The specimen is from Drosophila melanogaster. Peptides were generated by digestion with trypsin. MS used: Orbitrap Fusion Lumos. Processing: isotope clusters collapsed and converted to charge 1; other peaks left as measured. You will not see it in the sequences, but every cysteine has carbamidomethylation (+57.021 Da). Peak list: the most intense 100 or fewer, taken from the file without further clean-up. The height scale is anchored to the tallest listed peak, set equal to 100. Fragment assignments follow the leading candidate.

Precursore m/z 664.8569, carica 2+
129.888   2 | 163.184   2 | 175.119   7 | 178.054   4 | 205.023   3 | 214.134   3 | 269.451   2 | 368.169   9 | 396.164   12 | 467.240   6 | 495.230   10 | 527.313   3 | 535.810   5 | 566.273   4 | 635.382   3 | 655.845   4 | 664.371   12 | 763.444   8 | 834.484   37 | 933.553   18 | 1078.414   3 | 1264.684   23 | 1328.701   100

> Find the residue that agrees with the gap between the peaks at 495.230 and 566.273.
Here the gap is 71.043, a match for alanine (A) with its residue mass of 71.037.

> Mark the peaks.
175.119,y1
368.169,a5
396.164,b5
467.240,a6
495.230,b6
535.810,y9^2
566.273,b7
635.382,y5
655.845,p-18^2
763.444,y6
834.484,y7
933.553,y8
1328.701,p

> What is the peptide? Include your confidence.
SGGGHVAQIYAIR
ID confidence: high
Alternative assignments: nothing close